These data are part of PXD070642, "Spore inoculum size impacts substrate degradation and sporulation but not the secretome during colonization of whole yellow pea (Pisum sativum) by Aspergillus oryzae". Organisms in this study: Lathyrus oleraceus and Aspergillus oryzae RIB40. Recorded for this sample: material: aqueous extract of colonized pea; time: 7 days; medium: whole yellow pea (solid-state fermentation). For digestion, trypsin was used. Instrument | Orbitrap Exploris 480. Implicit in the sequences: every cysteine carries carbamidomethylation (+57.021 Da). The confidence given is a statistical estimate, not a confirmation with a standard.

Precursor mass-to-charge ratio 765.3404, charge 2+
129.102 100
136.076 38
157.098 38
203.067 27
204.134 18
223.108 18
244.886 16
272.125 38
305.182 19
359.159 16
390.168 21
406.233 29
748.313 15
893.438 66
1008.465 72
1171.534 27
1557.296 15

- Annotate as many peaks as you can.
  204.134: y2; 305.182: y3; 406.233: y4; 893.438: y9; 1008.465: y10; 1171.534: y11; 157.098: b2; 272.125: b3; 359.159: b4; 129.102: a2; 203.067: int(DS); 136.076: imm Y

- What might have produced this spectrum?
  #1 GVDSYDGAPDFTTGK (prob. 99%)

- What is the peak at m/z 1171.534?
  The ion y11 accounts for m/z 1171.534: the last 11 residues (YDGAPDFTTGK), charge 1+.

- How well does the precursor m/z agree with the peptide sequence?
  From the calculated m/z, 765.3414, an error of -1.3 ppm follows.

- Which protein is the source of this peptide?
  DNA, SC012 (AO090012000809, Q2UBZ1, Aspergillus oryzae), residues 251 to 265.

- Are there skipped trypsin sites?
  None were missed.